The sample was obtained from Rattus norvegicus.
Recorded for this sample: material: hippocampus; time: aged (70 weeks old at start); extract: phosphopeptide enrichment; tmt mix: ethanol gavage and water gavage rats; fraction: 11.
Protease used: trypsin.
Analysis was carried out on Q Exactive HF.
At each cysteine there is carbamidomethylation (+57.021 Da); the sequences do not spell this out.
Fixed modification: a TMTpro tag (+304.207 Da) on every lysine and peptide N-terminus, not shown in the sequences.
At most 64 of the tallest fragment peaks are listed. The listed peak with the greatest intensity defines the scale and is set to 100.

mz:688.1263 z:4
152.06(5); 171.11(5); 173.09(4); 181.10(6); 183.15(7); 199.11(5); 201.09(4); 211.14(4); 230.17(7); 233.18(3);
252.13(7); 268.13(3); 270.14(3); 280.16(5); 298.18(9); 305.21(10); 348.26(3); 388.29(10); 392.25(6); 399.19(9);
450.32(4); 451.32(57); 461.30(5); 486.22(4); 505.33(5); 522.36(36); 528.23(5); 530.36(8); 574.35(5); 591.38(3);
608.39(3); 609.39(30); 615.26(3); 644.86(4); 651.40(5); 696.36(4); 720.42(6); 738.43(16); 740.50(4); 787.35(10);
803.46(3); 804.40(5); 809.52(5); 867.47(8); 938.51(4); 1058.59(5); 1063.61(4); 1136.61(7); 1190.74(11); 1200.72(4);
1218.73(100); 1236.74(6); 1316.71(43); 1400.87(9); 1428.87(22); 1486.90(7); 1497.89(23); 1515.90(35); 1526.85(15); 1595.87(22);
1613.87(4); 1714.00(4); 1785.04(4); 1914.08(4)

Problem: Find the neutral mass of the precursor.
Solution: Evaluating 4 × (m/z − 1.00728) gives 2748.476 Da.

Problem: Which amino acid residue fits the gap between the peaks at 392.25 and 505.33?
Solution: The observed gap, 113.08, agrees with the residue mass of leucine or isoleucine (L/I), 113.08.

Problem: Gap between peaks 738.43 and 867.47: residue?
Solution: A difference of 129.04 is observed; it matches glutamate (E), residue mass 129.04.

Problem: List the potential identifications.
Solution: SLS[Phospho]DPKPLSPTAEESAK [almost certain]

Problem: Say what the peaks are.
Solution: y(1) 451.32; y(2) 522.36; y(3) 609.39; y(4) 738.43; y(5) 867.47; y(6) 938.51; y(8) 1136.61; b(1) 392.25; b(2) 505.33; b(4) 787.35; b(6) 1316.71; b(8) 1526.85; b(9) 1613.87; y(3)-H2O 591.38; y(4)-H2O 720.42; b(3)-H3PO4 574.35; b(6)-H3PO4 1218.73; b(8)-H3PO4 1428.87; b(9)-H3PO4 1515.90; b(9)-H2O 1595.87; b(11)-H3PO4 1714.00; b(12)-H3PO4 1785.04; b(13)-H3PO4 1914.08; internal PT-CO 171.11; internal TA 173.09; internal PT-H2O 181.10; internal PL-CO 183.15; internal PT 199.11; internal AE 201.09; internal PL 211.14; internal PTA-H2O 252.13; internal PTA 270.14; internal PLS-H2O 280.16; internal PLS 298.18; internal PTAE 399.19; internal PTAEE 528.23; internal PK 530.36; internal PTAEES 615.26; internal PKPL 740.50; cleaved tag 305.21

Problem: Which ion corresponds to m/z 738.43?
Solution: Peak at m/z 738.43, assigned y(4): the last 4 residues (ESAK), charge 1+.

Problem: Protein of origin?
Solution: Protein bassoon (Bsn, O88778), residues 2843 to 2859.

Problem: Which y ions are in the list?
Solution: y1, y2, y3, y4, y5, y6 and y8.

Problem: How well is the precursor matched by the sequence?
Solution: By calculation the m/z is 688.1265, which means an error of -0.3 ppm.